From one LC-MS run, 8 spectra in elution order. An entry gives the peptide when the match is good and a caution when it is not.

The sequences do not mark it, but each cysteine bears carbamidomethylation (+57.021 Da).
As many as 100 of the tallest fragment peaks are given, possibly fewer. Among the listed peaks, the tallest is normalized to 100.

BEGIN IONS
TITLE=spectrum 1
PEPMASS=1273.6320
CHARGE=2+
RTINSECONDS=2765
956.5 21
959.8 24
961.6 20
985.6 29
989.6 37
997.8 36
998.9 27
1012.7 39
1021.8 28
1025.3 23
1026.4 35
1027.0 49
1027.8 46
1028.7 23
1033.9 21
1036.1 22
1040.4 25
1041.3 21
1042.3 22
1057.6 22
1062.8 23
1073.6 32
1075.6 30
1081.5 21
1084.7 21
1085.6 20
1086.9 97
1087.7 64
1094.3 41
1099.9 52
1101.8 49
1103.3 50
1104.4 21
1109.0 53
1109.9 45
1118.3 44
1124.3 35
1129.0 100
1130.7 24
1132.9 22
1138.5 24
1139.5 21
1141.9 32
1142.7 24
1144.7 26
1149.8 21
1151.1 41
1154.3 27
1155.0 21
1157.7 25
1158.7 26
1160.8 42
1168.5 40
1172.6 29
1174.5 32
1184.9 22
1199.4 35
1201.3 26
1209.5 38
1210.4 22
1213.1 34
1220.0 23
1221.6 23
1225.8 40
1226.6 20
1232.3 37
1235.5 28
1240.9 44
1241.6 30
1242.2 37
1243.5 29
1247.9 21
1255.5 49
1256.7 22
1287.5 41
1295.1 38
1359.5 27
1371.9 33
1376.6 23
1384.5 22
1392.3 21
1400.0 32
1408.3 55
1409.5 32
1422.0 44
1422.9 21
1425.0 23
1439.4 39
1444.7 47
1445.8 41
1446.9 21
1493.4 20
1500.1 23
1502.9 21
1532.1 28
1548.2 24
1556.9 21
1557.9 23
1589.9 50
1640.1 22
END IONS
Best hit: not identified

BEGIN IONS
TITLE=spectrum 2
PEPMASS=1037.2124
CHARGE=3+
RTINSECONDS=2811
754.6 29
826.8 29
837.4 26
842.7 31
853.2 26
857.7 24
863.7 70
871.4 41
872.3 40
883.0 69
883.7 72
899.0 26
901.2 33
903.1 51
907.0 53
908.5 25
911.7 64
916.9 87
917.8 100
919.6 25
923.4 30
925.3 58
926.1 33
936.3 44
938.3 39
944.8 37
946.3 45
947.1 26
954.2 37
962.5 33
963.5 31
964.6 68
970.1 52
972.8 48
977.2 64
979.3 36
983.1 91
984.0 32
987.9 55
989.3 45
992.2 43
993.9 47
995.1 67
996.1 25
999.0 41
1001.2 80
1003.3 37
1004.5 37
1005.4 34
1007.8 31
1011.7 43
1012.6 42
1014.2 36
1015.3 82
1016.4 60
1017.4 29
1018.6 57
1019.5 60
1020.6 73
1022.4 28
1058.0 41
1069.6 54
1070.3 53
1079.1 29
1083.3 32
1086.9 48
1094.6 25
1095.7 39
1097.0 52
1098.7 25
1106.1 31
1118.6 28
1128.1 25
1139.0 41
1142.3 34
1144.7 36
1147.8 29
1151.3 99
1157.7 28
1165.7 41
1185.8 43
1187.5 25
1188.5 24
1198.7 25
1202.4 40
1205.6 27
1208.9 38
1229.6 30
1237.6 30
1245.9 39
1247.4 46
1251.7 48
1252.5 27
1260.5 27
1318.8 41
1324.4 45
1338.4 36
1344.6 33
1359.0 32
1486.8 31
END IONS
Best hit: not identified

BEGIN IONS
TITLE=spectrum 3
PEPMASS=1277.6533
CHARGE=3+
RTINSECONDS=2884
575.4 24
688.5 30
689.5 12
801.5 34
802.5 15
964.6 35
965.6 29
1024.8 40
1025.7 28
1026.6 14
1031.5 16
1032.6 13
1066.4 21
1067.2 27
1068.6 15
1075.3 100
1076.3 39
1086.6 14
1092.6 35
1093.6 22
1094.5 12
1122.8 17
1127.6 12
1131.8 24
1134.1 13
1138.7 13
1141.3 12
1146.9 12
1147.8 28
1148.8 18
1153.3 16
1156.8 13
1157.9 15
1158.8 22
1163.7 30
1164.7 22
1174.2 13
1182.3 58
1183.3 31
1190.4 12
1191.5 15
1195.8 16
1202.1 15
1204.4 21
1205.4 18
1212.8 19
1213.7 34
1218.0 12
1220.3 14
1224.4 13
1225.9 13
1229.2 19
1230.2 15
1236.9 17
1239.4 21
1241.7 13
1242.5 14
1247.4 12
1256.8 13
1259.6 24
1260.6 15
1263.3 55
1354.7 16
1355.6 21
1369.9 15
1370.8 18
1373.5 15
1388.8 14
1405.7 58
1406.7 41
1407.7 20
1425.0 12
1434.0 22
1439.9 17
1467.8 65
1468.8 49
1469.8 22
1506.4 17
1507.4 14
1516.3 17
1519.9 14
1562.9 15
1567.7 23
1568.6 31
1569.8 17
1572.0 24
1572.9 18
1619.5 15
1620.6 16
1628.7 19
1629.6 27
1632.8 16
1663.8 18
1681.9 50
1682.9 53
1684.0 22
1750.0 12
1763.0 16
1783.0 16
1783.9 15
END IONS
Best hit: IDEPLEGSEDR(cit)IITITGTQDQIQNAQYLLQNSVK
Conf.: 0.65
Alternative assignments: IDEPLEGSEDRIITITGTQDQIQNAQ(deam)YLLQNSVK, 0.05; IDEPLEGSEDRIITITGTQDQIQN(deam)AQYLLQNSVK, 0.05
Too few site-determining ions to place the modification firmly.
Matched peaks (first sequence): y5 at 575.4 | y6 at 688.5 | y6 M+1 at 689.5 | y7 at 801.5 | y7 M+1 at 802.5 | y8 at 964.6 | y18²⁺ at 1024.8 | y19²⁺ at 1075.3 | y9 at 1092.6 | y9 M+1 at 1093.6 | y20²⁺ at 1131.8 | y10 at 1163.7 | y10 M+1 at 1164.7 | y21²⁺ at 1182.3 | b22²⁺ at 1213.7 | b11 at 1242.5 | b12 at 1355.6 | y12-NH3 at 1388.8 | y12 at 1405.7 | y12 M+1 at 1406.7 | b31²⁺ at 1750.0

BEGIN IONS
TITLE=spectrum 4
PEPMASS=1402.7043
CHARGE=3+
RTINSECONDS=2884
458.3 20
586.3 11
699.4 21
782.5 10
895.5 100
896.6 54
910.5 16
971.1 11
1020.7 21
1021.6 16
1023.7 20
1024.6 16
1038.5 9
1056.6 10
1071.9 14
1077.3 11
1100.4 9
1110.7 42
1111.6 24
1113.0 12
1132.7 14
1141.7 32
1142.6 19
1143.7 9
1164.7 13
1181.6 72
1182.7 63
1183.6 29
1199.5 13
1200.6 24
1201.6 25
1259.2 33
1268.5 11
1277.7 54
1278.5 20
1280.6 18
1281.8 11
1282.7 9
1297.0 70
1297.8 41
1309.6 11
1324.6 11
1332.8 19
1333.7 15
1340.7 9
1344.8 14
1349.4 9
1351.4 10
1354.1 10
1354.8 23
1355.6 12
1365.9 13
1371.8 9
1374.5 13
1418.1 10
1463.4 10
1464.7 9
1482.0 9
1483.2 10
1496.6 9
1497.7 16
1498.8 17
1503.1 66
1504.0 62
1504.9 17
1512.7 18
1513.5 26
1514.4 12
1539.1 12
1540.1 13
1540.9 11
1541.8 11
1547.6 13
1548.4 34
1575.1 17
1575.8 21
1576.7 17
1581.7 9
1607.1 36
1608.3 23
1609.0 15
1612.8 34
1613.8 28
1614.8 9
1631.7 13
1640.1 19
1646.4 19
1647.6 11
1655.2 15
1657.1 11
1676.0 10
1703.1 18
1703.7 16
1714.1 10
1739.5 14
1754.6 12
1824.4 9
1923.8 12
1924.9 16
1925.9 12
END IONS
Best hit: YTLSYTAGAQGSPLSDPDVQITGNNIM(ox)LVASQPVLQGPER with an M+2 precursor
Conf.: 0.85
Bond coverage: 15 of 39; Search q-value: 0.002
Matched peaks: y4 at 458.3 | y5 at 586.3 | y6 at 699.4 | b7-H2O at 782.5 | y8 at 895.5 | y8 M+1 at 896.6 | b9-H2O at 910.5 | y19²⁺ at 1020.7 | y9 at 1023.7 | y9 M+1 at 1024.6 | b10-H2O at 1038.5 | b10 at 1056.6 | y20²⁺ at 1077.3 | y10 at 1110.7 | y10 M+1 at 1111.6 | y11 at 1181.6 | y11 M+1 at 1182.7 | b12 at 1200.6 | y12 or b13-NH3 at 1280.6 | y24²⁺ at 1297.0 | b26²⁺ at 1332.8 | b15 at 1497.7 | b15 M+1 at 1498.8 | y28²⁺ at 1503.1 | y30²⁺ at 1575.1 | b16 at 1612.8 | b16 M+1 at 1613.8 | b32-H2O²⁺ at 1646.4 | y33²⁺ at 1703.1

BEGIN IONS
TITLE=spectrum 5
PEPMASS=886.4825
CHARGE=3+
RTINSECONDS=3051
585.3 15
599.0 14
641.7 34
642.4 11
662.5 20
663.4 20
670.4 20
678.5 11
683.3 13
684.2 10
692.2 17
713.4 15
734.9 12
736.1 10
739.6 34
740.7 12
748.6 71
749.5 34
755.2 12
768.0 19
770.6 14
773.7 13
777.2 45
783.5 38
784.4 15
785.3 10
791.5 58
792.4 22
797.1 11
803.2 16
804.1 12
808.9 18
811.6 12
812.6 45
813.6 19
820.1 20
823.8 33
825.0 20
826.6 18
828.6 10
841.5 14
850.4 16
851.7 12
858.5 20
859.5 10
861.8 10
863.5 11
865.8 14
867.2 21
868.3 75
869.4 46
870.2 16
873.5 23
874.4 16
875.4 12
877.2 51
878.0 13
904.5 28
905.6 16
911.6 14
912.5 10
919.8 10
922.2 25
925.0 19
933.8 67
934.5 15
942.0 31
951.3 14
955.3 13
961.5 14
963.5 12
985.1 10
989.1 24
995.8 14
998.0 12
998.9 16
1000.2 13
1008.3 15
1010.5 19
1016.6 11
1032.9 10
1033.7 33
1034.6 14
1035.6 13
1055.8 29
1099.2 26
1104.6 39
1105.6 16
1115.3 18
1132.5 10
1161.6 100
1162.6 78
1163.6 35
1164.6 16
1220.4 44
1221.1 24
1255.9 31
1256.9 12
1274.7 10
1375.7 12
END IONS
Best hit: GELKELIQKELTIGAELEDSEIAK with an M+1 precursor
Conf.: 0.99
Bond coverage: 16 of 23; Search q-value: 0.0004
Matched peaks: b11²⁺ at 641.7 | b6 at 670.4 | b12²⁺ at 692.2 | b13-H2O²⁺ at 739.6 | b13²⁺ at 748.6 | b14²⁺ at 777.2 | b7 at 783.5 | b7 M+1 at 784.4 | y7 at 791.5 | y7 M+1 at 792.4 | b15²⁺ at 812.6 | y16²⁺ at 873.5 | b16²⁺ at 877.2 | y8 at 904.5 | y8 M+1 at 905.6 | b8 at 911.6 | b8 M+1 at 912.5 | b17²⁺ at 933.8 | b18²⁺ at 998.0 | y9 at 1033.7 | y9 M+1 at 1034.6 | b19²⁺ at 1055.8 | b20²⁺ at 1099.2 | y10 at 1104.6 | y10 M+1 at 1105.6 | y20²⁺ at 1115.3 | y11 at 1161.6 | y11 M+1 at 1162.6 | b22²⁺ at 1220.4 | b23²⁺ at 1255.9 | y12 at 1274.7 | y13 at 1375.7

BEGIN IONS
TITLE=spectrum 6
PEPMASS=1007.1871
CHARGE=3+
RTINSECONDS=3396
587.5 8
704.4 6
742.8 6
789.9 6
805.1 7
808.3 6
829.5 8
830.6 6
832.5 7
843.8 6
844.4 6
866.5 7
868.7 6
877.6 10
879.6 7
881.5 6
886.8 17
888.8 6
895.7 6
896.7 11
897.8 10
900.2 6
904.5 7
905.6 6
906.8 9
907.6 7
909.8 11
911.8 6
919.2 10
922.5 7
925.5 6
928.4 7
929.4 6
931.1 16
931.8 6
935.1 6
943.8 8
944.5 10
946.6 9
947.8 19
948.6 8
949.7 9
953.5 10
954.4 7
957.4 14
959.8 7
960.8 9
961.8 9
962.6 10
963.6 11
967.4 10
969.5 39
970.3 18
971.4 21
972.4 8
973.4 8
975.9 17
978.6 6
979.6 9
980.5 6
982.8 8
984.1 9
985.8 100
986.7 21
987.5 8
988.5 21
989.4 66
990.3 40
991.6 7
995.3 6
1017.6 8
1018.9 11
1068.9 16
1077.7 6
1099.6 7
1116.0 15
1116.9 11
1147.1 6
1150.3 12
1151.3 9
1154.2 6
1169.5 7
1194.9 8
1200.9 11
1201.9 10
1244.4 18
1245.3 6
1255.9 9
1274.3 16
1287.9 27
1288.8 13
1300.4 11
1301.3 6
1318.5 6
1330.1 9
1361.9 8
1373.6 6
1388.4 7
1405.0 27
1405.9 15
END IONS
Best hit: LPSFSSTYTELEAIM(ox)YALGVGASIKEPK with an M+1 precursor
Conf.: 0.99
Bond coverage: 12 of 27; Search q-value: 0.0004
Matched peaks: y8 at 829.5 | y16²⁺ at 832.5 | y18²⁺ at 953.5 | y27³⁺ at 969.5 | y10 at 985.8 | y10 M+1 at 986.7 | b18²⁺ at 1017.6 | y20²⁺ at 1068.9 | y21²⁺ at 1150.3 | y22²⁺ at 1200.9 | y23²⁺ at 1244.4 | y24²⁺ at 1287.9 | b26²⁺ at 1388.4 | y26²⁺ at 1405.0

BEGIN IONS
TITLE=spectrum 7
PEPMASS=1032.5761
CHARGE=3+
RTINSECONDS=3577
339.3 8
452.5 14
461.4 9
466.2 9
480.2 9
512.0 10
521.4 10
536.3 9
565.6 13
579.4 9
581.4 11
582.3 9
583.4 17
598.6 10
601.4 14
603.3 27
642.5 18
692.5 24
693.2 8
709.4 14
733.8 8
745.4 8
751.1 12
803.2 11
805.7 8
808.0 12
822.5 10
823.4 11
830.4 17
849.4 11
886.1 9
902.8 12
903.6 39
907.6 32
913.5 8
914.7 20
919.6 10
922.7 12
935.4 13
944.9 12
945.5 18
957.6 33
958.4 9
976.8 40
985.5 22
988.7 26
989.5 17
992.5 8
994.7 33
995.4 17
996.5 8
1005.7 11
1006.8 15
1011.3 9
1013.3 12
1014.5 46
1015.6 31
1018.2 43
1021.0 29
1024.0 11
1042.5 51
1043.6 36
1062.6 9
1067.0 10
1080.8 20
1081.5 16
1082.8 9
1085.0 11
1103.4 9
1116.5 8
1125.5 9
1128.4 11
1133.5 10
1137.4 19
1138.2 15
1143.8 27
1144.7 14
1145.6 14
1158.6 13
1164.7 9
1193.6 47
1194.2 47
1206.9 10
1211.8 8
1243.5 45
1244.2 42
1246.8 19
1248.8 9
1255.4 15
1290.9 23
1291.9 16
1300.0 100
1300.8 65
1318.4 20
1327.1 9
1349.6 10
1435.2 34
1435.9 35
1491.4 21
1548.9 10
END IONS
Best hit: LLGNVLVIILASHFGKEFTPDVQAAWQK with an M+1 precursor
Conf.: 0.98
Bond coverage: 18 of 27; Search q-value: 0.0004
Matched peaks: y3 at 461.4 | y5 at 603.3 | b7-NH3 at 692.5 | b7 at 709.4 | y14²⁺ at 803.2 | b8-NH3 at 805.7 | b8 at 822.5 | y7 at 830.4 | y8 at 945.5 | b18²⁺ at 976.8 | y17²⁺ at 988.7 | y27³⁺ at 994.7 | b19-H2O²⁺ at 1018.2 | y18²⁺ at 1024.0 | y9 at 1042.5 | y9 M+1 at 1043.6 | y19²⁺ at 1080.8 | b21²⁺ at 1133.5 | y20²⁺ at 1137.4 | y10 at 1143.8 | y10 M+1 at 1144.7 | y21²⁺ at 1193.6 | b12 at 1206.9 | y22²⁺ at 1243.5 | b23²⁺ at 1246.8 | y11 or y23-H2O²⁺ at 1290.9 | y23²⁺ at 1300.0 | y24²⁺ at 1349.6 | y26²⁺ at 1435.2 | y27²⁺ at 1491.4

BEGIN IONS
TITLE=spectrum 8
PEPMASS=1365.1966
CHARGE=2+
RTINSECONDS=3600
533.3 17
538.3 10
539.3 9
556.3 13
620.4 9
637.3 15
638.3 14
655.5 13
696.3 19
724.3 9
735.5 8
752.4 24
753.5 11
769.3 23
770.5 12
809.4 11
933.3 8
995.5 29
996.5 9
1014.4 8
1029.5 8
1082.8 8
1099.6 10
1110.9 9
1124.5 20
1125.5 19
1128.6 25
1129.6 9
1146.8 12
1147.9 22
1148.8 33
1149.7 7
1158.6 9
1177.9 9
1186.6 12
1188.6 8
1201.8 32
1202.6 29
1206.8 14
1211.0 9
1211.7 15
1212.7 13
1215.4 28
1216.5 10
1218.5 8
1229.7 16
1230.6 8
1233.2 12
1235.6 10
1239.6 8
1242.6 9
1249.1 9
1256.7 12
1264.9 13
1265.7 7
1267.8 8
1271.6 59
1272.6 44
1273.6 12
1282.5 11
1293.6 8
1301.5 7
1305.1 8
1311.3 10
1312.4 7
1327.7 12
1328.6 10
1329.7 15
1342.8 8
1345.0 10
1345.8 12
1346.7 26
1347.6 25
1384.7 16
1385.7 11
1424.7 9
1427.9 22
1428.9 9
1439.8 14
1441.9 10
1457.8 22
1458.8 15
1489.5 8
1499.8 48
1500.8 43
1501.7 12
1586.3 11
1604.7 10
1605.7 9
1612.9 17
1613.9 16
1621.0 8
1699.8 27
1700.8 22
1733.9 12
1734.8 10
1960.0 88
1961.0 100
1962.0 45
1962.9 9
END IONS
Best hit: TVVNAAVNPYSLDIFEGELYWISK with an M+1 precursor
Conf.: 0.75
Alternative assignments: TVVNAAVN(deam)PYSLDIFEGELYWISK, 0.20
A deamidated peptide is hard to tell from a heavier isotope of the unmodified one.
Matched peaks (first sequence): y4 at 533.3 | b6-H2O at 538.3 | b6 at 556.3 | b7-H2O at 637.3 | b7 at 655.5 | y5 at 696.3 | b8-NH3 at 752.4 | b8-NH3 M+1 at 753.5 | b8 at 769.3 | b8 M+1 at 770.5 | y6 at 809.4 | y8 at 995.5 | y8 M+1 at 996.5 | b10 at 1029.5 | b11-NH3 at 1099.6 | y9 at 1124.5 | b12-H2O at 1211.7 | b12-H2O M+1 at 1212.7 | b12 at 1229.7 | b12 M+1 at 1230.6 | y10 at 1271.6 | y10 M+1 at 1272.6 | y23-H2O²⁺ at 1305.1 | b13-NH3 at 1327.7 | b13-NH3 M+1 at 1328.6 | y11 at 1384.7 | y11 M+1 at 1385.7 | b14-H2O at 1439.8 | b14 at 1457.8 | b14 M+1 at 1458.8 | y12 at 1499.8 | y12 M+1 at 1500.8 | b15 at 1604.7 | b15 M+1 at 1605.7 | y13 at 1612.9 | y13 M+1 at 1613.9 | y14 at 1699.8 | y14 M+1 at 1700.8 | b16 at 1733.9 | b16 M+1 at 1734.8 | y16 at 1960.0 | y16 M+1 at 1961.0

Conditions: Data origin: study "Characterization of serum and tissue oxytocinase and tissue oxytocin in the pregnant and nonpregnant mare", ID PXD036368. The biological source of the sample is Equus caballus. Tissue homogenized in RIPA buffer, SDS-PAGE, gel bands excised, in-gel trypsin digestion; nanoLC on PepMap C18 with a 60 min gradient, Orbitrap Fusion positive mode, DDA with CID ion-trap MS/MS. Digestion: trypsin. The instrument in this experiment was Orbitrap Fusion. Low-resolution MS/MS; allow 0.5 m/z on fragment masses.